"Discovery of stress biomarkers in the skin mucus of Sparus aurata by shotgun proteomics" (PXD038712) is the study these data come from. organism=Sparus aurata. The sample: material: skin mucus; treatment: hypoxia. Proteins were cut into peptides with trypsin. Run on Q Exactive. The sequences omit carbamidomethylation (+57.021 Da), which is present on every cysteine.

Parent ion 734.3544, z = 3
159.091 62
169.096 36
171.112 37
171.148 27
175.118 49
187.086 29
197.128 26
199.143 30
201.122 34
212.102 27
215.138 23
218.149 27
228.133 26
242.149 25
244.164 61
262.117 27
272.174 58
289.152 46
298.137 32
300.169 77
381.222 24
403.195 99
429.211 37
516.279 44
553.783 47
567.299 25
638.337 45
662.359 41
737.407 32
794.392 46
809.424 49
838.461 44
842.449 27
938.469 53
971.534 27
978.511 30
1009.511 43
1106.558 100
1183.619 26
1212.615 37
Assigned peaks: 159.091 immonium W | 244.164 y2 | 272.174 a2 | 300.169 b2 | 381.222 y3 | 429.211 b3 | 567.299 y4 | 638.337 y5 | 737.407 y6 | 838.461 y7 | 1183.619 y10
Best match: LWEVQCDSPTFTVAWHPK 0.99
Modifications: only the fixed ones
Monoisotopic mass: 2200.0412 Da
Bonds covered: 9 of 17
From protein: THO complex subunit 3 (THOC3, A0A671UEL8)
Organism: Sparus aurata
Residues whose order the peaks leave open: L1-W2, V4-S8, P9-F11, P17-K18